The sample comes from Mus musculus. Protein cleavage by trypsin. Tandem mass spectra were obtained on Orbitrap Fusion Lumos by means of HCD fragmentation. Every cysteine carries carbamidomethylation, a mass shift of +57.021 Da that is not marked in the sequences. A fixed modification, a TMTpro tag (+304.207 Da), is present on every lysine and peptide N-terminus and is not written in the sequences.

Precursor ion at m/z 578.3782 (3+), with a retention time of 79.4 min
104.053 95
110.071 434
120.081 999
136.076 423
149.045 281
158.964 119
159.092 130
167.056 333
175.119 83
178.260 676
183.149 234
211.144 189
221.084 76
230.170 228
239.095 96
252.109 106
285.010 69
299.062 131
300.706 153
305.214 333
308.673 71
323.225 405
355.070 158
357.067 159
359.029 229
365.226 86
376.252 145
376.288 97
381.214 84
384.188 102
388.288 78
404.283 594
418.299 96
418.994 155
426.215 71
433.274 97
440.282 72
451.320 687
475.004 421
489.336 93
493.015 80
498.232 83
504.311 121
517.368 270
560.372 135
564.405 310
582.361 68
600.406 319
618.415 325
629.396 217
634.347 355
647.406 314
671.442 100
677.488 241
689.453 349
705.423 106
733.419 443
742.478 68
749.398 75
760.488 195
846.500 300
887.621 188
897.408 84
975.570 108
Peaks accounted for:
| m/z | ion |
|---|---|
| 451.320 | y1 |
| 564.405 | y2 |
| 677.488 | y3 |
| 887.621 | y5 |
| 433.274 | b1 |
| 634.347 | b3 |
| 733.419 | b4 |
| 846.500 | b5 |
| 705.423 | a4 |
| 305.214 | intact tag |
Candidate sequences:
* QSNVLPIIIK - 99%
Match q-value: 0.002
Protein match: Translation initiation factor IF-2, mitochondrial (Mtif2, Q91YJ5)
Precursor neutral mass: 1732.113 Da
Order taken from the database: S2-N3, P6-I7